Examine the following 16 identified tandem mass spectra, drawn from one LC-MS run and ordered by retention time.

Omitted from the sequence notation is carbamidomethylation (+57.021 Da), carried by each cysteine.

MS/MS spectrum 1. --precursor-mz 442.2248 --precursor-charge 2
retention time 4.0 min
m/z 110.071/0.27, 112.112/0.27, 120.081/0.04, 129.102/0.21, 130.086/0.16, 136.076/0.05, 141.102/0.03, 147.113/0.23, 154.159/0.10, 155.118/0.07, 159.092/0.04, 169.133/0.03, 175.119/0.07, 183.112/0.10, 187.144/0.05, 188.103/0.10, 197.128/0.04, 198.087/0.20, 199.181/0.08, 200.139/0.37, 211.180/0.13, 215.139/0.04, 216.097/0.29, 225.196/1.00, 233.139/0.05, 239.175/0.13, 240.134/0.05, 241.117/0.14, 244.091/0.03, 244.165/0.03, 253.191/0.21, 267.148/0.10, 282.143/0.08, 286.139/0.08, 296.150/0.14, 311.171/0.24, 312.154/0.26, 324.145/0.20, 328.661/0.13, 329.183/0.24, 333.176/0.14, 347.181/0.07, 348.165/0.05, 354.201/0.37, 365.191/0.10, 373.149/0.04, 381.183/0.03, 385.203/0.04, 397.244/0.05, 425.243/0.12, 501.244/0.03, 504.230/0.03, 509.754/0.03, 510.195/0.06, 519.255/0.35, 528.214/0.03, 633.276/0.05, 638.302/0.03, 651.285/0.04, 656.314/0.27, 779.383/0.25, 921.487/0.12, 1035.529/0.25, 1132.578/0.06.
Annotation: 110.071 is H immonium, 129.102 is y1-H2O, 130.086 is y1-NH3, 147.113 is y1, 159.092 is W immonium, 200.139 is a2, 328.661 is y5++, 333.176 is y3, 347.181 is b3-H2O, 348.165 is b3-NH3, 365.191 is b3, 373.149 is internal WGE, 385.203 is y6++, 501.244 is y4-H2O, 519.255 is y4, 638.302 is y5-H2O, 656.314 is y5
Best candidate: NLHWGEK
P(correct): 0.99
Monoisotopic mass: 882.4348 Da

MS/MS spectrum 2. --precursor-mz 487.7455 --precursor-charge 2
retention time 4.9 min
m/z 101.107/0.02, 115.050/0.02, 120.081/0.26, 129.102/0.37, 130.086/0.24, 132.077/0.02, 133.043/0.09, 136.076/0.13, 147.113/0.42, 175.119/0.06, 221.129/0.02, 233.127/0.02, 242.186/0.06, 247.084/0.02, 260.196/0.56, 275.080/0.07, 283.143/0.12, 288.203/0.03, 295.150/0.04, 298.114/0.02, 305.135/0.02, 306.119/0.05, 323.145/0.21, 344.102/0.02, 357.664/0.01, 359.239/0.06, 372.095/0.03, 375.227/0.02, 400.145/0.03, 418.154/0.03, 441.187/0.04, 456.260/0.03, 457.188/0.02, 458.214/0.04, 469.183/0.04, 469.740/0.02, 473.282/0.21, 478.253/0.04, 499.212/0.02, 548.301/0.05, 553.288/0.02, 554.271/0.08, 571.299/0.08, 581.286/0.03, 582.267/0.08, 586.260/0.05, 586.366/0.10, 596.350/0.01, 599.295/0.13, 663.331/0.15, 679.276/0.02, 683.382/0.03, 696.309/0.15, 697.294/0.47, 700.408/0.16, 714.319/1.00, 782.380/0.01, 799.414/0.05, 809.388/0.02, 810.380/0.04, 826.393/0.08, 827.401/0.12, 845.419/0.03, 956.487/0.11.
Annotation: 115.050 is b2, 133.043 is C(cam) immonium, 175.119 is y1, 247.084 is a3, 275.080 is b3, 288.203 is y2, 359.239 is y3, 372.095 is b4-NH3, 456.260 is y4-NH3, 473.282 is y4, 586.366 is y5, 683.382 is y6-NH3, 700.408 is y6
Best candidate: GGCNINAIR
P(correct): 0.90
Monoisotopic mass: 973.4763 Da

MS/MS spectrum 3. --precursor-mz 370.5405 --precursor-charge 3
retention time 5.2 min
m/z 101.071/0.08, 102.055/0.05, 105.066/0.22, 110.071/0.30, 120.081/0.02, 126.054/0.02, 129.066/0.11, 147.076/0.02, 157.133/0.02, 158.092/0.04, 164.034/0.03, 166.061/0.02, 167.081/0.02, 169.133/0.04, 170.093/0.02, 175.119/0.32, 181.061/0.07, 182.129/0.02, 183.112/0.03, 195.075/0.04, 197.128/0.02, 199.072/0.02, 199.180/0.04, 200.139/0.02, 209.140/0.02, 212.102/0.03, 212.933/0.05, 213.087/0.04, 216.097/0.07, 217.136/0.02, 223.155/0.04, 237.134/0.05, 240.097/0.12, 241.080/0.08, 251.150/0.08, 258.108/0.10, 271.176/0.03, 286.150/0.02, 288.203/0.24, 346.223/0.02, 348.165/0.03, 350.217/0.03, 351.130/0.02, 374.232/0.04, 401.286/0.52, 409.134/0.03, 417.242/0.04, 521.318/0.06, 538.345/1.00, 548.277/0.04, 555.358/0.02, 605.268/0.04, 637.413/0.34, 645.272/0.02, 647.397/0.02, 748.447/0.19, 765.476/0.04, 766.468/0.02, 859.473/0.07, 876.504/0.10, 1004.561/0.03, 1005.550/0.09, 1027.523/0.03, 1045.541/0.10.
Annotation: 101.071 is Q immonium, 102.055 is E immonium, 110.071 is H immonium, 158.092 is y1-NH3, 175.119 is y1, 199.072 is b2-NH3, 209.140 is internal VH-CO, 216.097 is b2, 223.155 is internal HL-CO, 237.134 is internal VH, 240.097 is internal QE-H2O, 251.150 is internal HL, 258.108 is internal QE, 271.176 is y2-NH3, 288.203 is y2, 350.217 is internal VHL, 401.286 is y3, 521.318 is y4-NH3, 538.345 is y4, 637.413 is y5, 748.447 is y6-NH3, 765.476 is y6, 876.504 is y7-H2O, 1004.561 is y8-H2O, 1005.550 is y8-NH3
Best candidate: SQEQVHLLR
P(correct): 0.99
Monoisotopic mass: 1108.5989 Da

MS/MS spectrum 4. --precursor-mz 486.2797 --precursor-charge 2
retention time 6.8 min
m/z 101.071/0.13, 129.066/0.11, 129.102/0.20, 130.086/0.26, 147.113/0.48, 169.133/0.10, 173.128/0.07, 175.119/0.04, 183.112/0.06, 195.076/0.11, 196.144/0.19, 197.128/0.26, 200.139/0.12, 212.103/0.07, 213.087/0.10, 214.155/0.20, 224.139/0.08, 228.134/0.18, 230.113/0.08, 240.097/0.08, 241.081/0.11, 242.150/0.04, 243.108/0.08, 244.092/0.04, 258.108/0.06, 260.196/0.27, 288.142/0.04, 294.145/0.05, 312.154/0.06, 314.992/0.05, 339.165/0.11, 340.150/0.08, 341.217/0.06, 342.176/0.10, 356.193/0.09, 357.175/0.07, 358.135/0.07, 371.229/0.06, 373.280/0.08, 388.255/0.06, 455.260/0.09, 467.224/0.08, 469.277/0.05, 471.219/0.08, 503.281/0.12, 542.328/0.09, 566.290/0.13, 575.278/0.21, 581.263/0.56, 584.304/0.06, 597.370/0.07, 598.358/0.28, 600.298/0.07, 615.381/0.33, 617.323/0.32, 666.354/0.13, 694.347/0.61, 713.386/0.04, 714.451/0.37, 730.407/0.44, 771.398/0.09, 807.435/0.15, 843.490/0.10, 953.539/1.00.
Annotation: 101.071 is a1, 129.102 is y1-H2O, 130.086 is y1-NH3, 147.113 is y1, 214.155 is a2, 224.139 is b2-H2O, 242.150 is b2, 260.196 is y2, 341.217 is internal ILN, 357.175 is internal DQL, 358.135 is internal NDQ, 371.229 is y3-NH3, 388.255 is y3, 469.277 is b4, 471.219 is internal LNDQ, 503.281 is y4, 566.290 is b5-H2O, 584.304 is b5, 600.298 is y5-NH3, 617.323 is y5, 694.347 is b6-H2O, 713.386 is y6-NH3, 730.407 is y6, 807.435 is b7-H2O, 843.490 is y7
Best candidate: QILNDQLK
P(correct): 0.99
Monoisotopic mass: 970.5447 Da

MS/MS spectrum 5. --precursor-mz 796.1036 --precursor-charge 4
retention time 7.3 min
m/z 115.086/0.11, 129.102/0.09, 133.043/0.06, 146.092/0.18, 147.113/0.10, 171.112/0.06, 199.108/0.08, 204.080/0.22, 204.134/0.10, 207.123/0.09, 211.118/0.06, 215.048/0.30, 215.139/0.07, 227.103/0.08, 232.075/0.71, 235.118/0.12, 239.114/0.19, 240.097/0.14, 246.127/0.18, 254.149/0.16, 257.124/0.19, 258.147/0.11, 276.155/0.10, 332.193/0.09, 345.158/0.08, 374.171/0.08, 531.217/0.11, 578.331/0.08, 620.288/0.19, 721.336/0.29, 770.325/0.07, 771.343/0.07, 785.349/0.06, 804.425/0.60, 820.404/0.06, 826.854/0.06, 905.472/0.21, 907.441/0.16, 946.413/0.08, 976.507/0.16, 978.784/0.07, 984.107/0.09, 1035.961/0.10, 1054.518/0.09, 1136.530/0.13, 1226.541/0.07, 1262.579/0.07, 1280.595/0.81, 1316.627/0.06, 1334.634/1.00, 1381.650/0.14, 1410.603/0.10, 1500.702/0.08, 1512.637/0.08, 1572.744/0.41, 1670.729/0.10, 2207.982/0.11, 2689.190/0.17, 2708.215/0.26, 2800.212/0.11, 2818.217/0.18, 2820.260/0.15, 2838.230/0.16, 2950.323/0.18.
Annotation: 129.102 is y1-H2O, 133.043 is C(cam) immonium, 147.113 is y1, 171.112 is internal TP-CO, 199.108 is internal TP, 204.080 is a2, 207.123 is internal PH-CO, 211.118 is internal HT-CO, 227.103 is internal PE, 232.075 is b2, 235.118 is internal PH, 239.114 is internal HT, 258.147 is y2-H2O, 276.155 is y2, 345.158 is b3, 374.171 is internal PEF, 531.217 is b5, 620.288 is y6, 721.336 is y7, 820.404 is y8, 907.441 is y9, 946.413 is y26+++, 984.107 is y27+++, 1035.961 is y19++, 1262.579 is y12-H2O, 1280.595 is y12, 1381.650 is y13, 1410.603 is y26-NH3++, 1500.702 is y14-H2O, 2207.982 is y20, 2708.215 is y25, 2950.323 is y27
Best candidate: ACLEGSINEHSAHCPHTPEFSVTGGTEEK
P(correct): 0.99
Monoisotopic mass: 3180.3877 Da

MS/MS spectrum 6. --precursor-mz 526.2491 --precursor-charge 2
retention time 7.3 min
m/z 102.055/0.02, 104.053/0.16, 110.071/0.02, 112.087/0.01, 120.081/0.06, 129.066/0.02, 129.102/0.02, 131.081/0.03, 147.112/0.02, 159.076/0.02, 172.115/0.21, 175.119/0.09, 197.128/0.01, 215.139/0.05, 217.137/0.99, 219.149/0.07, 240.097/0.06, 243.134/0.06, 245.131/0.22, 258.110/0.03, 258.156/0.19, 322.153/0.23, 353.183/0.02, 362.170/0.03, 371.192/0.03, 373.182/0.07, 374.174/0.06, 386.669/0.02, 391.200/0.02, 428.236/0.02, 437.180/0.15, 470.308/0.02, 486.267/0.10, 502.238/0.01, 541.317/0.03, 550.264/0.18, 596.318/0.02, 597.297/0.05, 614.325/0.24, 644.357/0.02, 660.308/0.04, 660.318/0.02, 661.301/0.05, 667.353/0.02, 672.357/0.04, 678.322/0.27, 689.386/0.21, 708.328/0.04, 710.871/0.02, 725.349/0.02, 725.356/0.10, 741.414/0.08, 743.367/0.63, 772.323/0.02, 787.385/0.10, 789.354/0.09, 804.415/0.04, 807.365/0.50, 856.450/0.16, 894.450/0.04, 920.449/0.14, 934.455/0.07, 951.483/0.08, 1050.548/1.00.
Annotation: 102.055 is E immonium, 104.053 is M immonium, 112.087 is R-NH3 immonium, 175.119 is y1, 215.139 is internal LE-CO, 217.137 is a2, 240.097 is internal EQ-H2O, 243.134 is internal LE, 245.131 is b2, 258.110 is internal EQ, 258.156 is y2-CH4SO, 322.153 is y2, 353.183 is internal LEQ-H2O, 371.192 is internal LEQ, 373.182 is y3-CH4SO, 374.174 is b3, 437.180 is y3, 486.267 is y4-CH4SO, 550.264 is y4, 614.325 is y5-CH4SO, 660.318 is y5-H2O, 661.301 is y5-NH3, 678.322 is y5, 743.367 is y6-CH4SO, 789.354 is y6-H2O, 807.365 is y6, 856.450 is y7-CH4SO, 920.449 is y7
Best candidate: MLEQLDM(+15.99)R
P(correct): 0.99
Monoisotopic mass: 1050.4838 Da

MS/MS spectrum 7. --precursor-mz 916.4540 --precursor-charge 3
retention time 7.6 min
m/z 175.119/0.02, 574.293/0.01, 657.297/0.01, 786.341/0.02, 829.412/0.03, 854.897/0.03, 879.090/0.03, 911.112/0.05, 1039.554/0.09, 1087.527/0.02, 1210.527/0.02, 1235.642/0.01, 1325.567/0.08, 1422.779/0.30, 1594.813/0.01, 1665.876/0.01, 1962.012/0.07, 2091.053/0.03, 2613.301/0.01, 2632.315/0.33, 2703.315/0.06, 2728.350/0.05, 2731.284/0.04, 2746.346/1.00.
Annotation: 175.119 is y1, 574.293 is y5, 657.297 is b7, 786.341 is b8, 829.412 is y8, 854.897 is b19++, 1039.554 is y10, 1087.527 is b24++, 1210.527 is b14, 1235.642 is y12-NH3, 1325.567 is b15, 1422.779 is y14, 1594.813 is y16, 1665.876 is y17, 1962.012 is y21, 2091.053 is y22, 2632.315 is y28
Best candidate: DGGGVRDEGPAAAGDGLGRPLGPTPSQSR
P(correct): 0.90
Monoisotopic mass: 2746.3383 Da

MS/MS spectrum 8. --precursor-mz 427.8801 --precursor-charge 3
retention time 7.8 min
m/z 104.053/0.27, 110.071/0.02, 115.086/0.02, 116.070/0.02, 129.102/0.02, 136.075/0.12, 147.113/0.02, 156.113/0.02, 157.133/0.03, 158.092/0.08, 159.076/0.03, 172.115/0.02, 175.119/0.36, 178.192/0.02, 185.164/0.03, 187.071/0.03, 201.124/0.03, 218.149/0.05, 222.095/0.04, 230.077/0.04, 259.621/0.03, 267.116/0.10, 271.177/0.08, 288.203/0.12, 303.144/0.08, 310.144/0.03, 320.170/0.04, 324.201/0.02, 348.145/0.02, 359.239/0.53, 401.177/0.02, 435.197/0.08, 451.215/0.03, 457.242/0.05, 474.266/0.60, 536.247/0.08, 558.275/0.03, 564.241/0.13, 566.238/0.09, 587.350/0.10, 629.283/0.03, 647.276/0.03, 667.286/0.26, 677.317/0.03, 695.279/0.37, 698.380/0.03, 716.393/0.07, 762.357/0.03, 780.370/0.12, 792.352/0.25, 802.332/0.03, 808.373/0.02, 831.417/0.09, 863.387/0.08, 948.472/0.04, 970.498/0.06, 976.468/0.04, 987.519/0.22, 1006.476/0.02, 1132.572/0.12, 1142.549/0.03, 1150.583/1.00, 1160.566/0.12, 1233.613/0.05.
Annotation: 104.053 is M immonium, 136.075 is Y immonium, 158.092 is y1-NH3, 159.076 is internal DA-CO, 175.119 is y1, 187.071 is internal DA, 267.116 is a2, 271.177 is y2-NH3, 288.203 is y2, 320.170 is internal YR, 348.145 is b5++, 359.239 is y3, 401.177 is internal RDE, 435.197 is internal YRD, 451.215 is b3, 457.242 is y4-NH3, 474.266 is y4, 564.241 is internal YRDE, 566.238 is b4, 587.350 is y5, 667.286 is a5, 695.279 is b5, 698.380 is y6-H2O, 716.393 is y6, 831.417 is y7, 970.498 is y8-NH3, 987.519 is y8, 1132.572 is y9-H2O, 1150.583 is y9
Best candidate: MYRDELDALR
P(correct): 0.99
Monoisotopic mass: 1280.6183 Da

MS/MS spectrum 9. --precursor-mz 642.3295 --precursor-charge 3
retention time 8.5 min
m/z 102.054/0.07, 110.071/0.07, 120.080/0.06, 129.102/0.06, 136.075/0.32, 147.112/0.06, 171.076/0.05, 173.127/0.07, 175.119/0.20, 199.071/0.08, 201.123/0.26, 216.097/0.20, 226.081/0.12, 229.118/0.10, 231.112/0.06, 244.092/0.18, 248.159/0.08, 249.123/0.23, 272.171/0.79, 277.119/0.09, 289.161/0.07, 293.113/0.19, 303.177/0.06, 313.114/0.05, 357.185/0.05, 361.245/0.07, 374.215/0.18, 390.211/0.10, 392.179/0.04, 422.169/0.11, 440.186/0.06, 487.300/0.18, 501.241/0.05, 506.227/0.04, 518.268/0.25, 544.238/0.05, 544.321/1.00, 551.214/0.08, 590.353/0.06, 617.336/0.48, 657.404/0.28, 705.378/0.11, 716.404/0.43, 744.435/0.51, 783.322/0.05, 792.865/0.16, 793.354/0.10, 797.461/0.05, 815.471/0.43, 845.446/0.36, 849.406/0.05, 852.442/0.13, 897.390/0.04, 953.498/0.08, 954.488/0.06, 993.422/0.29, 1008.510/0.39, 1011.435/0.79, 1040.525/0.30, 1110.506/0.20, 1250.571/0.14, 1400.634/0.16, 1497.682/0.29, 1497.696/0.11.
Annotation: 102.054 is a1, 110.071 is H immonium, 175.119 is y1, 201.123 is a2, 226.081 is internal EGG-H2O, 229.118 is b2, 244.092 is internal EGG, 303.177 is y2, 357.185 is y3-NH3, 374.215 is y3, 487.300 is y4, 506.227 is b10++, 544.321 is y5, 657.404 is y6, 744.435 is y7, 797.461 is y8-H2O, 815.471 is y8, 897.390 is b8, 993.422 is b10-H2O, 1011.435 is b10, 1110.506 is b11, 1250.571 is b13-H2O
Best candidate: EVVTHSDEGGVASLGLAQR
P(correct): 0.99
Monoisotopic mass: 1923.9650 Da

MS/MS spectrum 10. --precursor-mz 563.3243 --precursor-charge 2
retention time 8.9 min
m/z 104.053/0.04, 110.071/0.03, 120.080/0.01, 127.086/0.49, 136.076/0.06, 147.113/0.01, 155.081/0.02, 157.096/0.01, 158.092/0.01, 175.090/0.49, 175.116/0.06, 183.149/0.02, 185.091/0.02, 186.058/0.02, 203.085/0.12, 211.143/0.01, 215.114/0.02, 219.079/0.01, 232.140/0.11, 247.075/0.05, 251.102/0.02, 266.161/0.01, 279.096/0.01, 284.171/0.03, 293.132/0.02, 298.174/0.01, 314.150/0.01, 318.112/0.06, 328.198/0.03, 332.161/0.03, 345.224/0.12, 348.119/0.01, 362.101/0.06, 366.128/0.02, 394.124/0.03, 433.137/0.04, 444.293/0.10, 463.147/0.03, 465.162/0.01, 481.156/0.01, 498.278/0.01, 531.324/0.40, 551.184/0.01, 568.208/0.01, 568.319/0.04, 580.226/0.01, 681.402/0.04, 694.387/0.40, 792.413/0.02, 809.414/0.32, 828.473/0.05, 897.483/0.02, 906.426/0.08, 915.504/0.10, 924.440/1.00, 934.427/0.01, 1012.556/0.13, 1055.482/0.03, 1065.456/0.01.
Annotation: 110.071 is H immonium, 120.080 is F immonium, 147.113 is y1, 183.149 is a2, 211.143 is b2, 266.161 is y2-H2O, 284.171 is y2, 298.174 is b3, 568.319 is y5, 681.402 is y6, 828.473 is y7, 915.504 is y8, 1012.556 is y9
Best candidate: LPSFLANVHK
P(correct): 0.90
Monoisotopic mass: 1124.6342 Da

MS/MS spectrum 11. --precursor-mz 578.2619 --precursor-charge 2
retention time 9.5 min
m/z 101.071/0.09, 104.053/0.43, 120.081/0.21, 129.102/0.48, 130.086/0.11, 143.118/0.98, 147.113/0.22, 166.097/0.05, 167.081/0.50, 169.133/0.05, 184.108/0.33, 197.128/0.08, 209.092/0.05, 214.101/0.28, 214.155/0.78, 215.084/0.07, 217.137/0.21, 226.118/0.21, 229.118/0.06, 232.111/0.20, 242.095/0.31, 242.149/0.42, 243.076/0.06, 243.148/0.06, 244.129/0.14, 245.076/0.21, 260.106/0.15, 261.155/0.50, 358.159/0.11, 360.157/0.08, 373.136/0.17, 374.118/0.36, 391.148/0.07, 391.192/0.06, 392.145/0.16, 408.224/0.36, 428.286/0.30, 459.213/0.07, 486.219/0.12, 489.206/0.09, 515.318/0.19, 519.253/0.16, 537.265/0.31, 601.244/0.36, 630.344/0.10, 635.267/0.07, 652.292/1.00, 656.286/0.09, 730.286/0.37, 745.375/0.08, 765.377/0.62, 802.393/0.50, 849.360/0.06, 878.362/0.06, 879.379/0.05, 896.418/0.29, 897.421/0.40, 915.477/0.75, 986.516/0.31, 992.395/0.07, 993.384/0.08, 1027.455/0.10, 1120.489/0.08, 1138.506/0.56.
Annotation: 101.071 is a1, 104.053 is M immonium, 120.081 is F immonium, 129.102 is y1-H2O, 130.086 is y1-NH3, 147.113 is y1, 229.118 is internal ID, 232.111 is a2, 242.095 is b2-H2O, 244.129 is y2-NH3, 245.076 is internal DE, 260.106 is b2, 261.155 is y2, 358.159 is internal IDE, 360.157 is internal MID, 373.136 is b3-H2O, 374.118 is b3-NH3, 391.148 is b3, 392.145 is internal DEF, 408.224 is y3, 486.219 is b4-H2O, 519.253 is y4-H2O, 537.265 is y4, 601.244 is b5-H2O, 635.267 is y5-NH3, 652.292 is y5, 730.286 is b6-H2O, 765.377 is y6, 896.418 is y7, 1027.455 is y8
Best candidate: QMMIDEFNK
P(correct): 0.99
Monoisotopic mass: 1154.5100 Da

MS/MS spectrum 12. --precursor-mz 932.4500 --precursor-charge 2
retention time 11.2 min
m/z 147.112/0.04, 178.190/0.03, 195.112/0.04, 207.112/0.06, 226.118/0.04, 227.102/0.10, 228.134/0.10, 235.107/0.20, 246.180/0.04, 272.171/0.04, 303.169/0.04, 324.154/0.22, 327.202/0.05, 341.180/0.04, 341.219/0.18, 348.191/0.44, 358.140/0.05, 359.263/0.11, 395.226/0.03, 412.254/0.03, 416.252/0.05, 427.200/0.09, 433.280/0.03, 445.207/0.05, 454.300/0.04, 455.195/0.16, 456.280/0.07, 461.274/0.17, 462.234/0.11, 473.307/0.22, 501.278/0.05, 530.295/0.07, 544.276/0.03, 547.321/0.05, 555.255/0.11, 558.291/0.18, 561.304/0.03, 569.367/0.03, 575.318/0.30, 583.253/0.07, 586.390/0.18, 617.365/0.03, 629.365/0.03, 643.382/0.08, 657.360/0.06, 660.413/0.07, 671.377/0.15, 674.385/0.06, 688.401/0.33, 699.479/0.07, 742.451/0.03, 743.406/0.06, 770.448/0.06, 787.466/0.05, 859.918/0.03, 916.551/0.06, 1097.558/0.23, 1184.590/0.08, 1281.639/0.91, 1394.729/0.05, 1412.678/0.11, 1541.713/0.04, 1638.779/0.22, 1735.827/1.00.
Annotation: 226.118 is b3, 272.171 is y2, 324.154 is internal PPE, 358.140 is internal PEM, 455.195 is internal PPEM, 501.278 is y5, 555.255 is a6, 583.253 is b6, 743.406 is y7, 1097.558 is y10, 1184.590 is y11, 1281.639 is y12, 1412.678 is y13, 1541.713 is y14, 1638.779 is y15, 1735.827 is y16
Best candidate: GAPPEMPSPQELEASAPR
P(correct): 0.99
Monoisotopic mass: 1862.8833 Da

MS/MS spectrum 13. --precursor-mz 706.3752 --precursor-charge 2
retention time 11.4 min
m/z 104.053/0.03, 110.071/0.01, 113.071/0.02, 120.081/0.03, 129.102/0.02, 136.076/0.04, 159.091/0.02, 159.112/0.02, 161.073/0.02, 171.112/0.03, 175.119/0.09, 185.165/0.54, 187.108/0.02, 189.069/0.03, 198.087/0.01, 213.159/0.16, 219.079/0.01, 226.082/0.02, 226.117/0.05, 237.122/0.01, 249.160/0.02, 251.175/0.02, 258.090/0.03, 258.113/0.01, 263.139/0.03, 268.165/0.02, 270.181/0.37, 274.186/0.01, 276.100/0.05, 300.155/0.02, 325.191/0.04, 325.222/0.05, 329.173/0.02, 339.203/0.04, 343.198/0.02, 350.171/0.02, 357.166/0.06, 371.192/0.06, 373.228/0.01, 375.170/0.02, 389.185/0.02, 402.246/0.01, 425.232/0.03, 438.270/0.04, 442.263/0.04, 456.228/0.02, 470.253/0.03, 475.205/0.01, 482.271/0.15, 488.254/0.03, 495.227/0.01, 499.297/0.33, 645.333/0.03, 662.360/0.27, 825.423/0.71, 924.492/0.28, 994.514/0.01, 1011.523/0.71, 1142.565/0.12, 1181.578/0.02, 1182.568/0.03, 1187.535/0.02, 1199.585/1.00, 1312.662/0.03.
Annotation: 104.053 is M immonium, 136.076 is Y immonium, 159.112 is internal SV-CO, 161.073 is internal GM-CO, 171.112 is internal IG, 175.119 is y1, 185.165 is a2, 187.108 is internal SV, 189.069 is internal GM, 213.159 is b2, 219.079 is internal MS, 226.117 is internal PQ, 258.090 is internal GMS-H2O, 263.139 is internal VY, 270.181 is b3, 274.186 is y2, 276.100 is internal GMS, 350.171 is internal SVY, 375.170 is internal GMSV, 389.185 is internal IGMS, 402.246 is y3, 482.271 is y4-NH3, 488.254 is b5, 499.297 is y4, 645.333 is y5-NH3, 662.360 is y5, 825.423 is y6, 924.492 is y7, 1011.523 is y8, 1142.565 is y9, 1181.578 is y10-H2O, 1182.568 is y10-NH3, 1199.585 is y10, 1312.662 is y11
Best candidate: VIGMSVYYPQVR
P(correct): 0.99
Monoisotopic mass: 1410.7330 Da

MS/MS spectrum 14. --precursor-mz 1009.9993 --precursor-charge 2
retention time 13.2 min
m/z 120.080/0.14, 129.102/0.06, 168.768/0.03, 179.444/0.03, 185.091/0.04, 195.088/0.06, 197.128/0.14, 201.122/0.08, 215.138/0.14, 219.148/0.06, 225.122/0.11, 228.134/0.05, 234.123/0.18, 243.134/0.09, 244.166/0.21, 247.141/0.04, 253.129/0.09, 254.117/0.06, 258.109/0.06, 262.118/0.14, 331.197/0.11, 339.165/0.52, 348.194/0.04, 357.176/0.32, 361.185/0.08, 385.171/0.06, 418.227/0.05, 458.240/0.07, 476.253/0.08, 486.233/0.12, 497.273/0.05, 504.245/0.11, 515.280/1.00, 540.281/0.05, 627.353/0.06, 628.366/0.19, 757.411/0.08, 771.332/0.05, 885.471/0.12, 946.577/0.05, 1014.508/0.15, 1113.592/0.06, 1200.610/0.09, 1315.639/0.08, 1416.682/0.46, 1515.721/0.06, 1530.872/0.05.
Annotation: 120.080 is F immonium, 129.102 is y1-H2O, 185.091 is internal PS, 201.122 is internal VT, 215.138 is a2, 225.122 is b2-H2O, 228.134 is internal LN, 234.123 is internal NF-CO, 243.134 is b2, 244.166 is y2, 258.109 is internal EQ, 262.118 is internal NF, 331.197 is y3, 339.165 is b3-H2O, 348.194 is internal FVT, 357.176 is b3, 361.185 is internal NFV, 418.227 is y4, 476.253 is a4, 486.233 is b4-H2O, 497.273 is y5-H2O, 504.245 is b4, 515.280 is y5, 628.366 is y6, 757.411 is y7, 885.471 is y8, 1014.508 is y9, 1200.610 is y11, 1315.639 is y12, 1416.682 is y13
Best candidate: ELNFVTDSVEQELPSSPK
P(correct): 0.99
Monoisotopic mass: 2017.9844 Da

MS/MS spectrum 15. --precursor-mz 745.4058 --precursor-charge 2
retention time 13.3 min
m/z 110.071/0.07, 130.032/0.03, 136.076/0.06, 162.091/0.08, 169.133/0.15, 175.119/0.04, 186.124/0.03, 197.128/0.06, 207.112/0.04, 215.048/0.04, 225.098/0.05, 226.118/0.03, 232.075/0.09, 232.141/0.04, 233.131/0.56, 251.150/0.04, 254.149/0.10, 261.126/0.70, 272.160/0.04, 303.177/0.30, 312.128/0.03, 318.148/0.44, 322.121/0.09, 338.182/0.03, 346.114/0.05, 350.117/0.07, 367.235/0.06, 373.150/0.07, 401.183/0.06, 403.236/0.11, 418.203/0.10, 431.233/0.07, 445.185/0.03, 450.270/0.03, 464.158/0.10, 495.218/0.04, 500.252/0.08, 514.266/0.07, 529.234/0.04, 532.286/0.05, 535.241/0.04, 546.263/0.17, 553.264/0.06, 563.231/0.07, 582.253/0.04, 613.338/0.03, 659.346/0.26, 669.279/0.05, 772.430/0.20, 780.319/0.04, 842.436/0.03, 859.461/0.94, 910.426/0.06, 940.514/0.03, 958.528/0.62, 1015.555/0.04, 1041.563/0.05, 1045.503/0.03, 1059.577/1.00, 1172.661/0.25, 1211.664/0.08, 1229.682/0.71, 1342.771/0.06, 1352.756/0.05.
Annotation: 175.119 is y1, 197.128 is b2-CH4SO, 232.141 is y2, 233.131 is a2, 254.149 is b3-CH4SO, 261.126 is b2, 272.160 is internal GLT, 303.177 is y3, 318.148 is b3, 367.235 is b4-CH4SO, 403.236 is a4, 418.203 is y4, 431.233 is b4, 514.266 is b5-H2O, 529.234 is y5-NH3, 546.263 is y5, 613.338 is b6-H2O, 659.346 is y6, 772.430 is y7, 842.436 is y8-NH3, 859.461 is y8, 940.514 is y9-H2O, 958.528 is y9, 1041.563 is y10-H2O, 1059.577 is y10, 1172.661 is y11, 1211.664 is y12-H2O, 1229.682 is y12, 1342.771 is y13
Best candidate: M(+15.99)LGLTVSLIQDAGR
P(correct): 0.99
Monoisotopic mass: 1488.7970 Da

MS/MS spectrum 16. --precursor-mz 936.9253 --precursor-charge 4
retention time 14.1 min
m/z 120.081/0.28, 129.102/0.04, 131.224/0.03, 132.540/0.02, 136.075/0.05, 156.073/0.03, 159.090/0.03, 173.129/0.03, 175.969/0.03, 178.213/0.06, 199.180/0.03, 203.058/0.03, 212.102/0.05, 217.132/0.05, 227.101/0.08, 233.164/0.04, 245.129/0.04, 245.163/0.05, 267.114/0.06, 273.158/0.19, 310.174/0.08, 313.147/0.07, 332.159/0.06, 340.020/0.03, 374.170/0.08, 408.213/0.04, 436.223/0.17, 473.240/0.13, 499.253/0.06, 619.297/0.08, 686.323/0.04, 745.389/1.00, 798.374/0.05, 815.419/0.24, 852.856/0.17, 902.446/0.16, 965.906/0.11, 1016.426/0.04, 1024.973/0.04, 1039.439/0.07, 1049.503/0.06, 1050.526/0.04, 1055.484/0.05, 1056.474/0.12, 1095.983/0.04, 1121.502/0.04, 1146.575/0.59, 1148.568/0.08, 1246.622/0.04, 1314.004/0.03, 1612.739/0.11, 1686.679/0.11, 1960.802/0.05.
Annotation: 120.081 is F immonium, 136.075 is Y immonium, 267.114 is a2, 332.159 is internal SFP, 374.170 is internal PEF, 408.213 is y7++, 619.297 is y5, 815.419 is y7, 852.856 is b16++, 902.446 is y8, 965.906 is b18++, 1039.439 is b19++, 1095.983 is b20++, 1146.575 is y10, 1686.679 is b16-H2O
Best candidate: MYFNASGPHHTDTSGTPEFLSSSFPFSPVGNLCR
P(correct): 0.90
Monoisotopic mass: 3743.6773 Da

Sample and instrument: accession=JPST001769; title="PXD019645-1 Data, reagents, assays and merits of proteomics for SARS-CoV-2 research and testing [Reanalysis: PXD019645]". Proteolytic enzyme: trypsin. Tandem mass spectra were obtained on Orbitrap Fusion Lumos.